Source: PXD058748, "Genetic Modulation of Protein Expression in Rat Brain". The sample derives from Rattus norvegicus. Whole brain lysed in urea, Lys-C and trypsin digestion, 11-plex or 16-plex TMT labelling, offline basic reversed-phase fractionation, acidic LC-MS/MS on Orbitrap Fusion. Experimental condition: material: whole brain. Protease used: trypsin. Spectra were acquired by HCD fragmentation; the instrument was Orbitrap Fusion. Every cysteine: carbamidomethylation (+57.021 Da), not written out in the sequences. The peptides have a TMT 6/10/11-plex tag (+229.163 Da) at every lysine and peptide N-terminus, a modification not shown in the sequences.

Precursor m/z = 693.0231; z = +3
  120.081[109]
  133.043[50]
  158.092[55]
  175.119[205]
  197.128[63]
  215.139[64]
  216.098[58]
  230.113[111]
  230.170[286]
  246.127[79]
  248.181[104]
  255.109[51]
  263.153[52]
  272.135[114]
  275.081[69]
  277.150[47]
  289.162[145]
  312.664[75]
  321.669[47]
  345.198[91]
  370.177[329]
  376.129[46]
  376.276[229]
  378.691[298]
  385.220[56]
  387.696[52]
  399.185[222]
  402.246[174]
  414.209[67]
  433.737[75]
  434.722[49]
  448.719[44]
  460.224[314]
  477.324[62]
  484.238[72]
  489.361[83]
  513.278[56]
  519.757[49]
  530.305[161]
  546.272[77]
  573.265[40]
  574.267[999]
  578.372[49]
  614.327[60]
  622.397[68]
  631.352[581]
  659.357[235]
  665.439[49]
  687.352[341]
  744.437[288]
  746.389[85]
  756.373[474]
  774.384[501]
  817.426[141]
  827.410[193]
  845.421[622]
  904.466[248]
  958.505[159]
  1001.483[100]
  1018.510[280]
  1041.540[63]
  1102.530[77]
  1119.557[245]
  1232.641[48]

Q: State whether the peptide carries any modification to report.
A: No, nothing to report.

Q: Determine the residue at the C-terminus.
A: Arginine, i.e. R.

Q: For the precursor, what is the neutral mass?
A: Evaluating 3 × (m/z − 1.00728) gives 2076.047 Da.

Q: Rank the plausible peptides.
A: DDNISALTNCITQLNR
Confidence in the match: very high

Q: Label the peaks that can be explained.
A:
175.119  y1 +R
289.162  y2 +N
402.246  y3 +L
530.305  y4 +Q
631.352  y5 +T
744.437  y6 +I
904.466  y7 +C
1018.510  y8 +N
1119.557  y9 +T
1232.641  y10 +L
345.198  b1 +D
460.224  b2 +D
574.267  b3 +N
687.352  b4 +I
774.384  b5 +S
845.421  b6 +A
958.505  b7 +L
158.092  y1-NH3
272.135  y2-NH3
385.220  y3-NH3
513.278  y4-NH3
614.327  y5-NH3
1001.483  y8-NH3
1102.530  y9-NH3
756.373  b5-H2O
827.410  b6-H2O
1041.540  b8-H2O
546.272  a3
659.357  a4
746.389  a5
817.426  a6
197.128  internal-LT-H2O
215.139  internal-LT
216.098  internal-TN
230.113  internal-TQ
275.081  internal-NC
376.129  internal-TNC
133.043  Imm-C(cam)
230.170  whole tag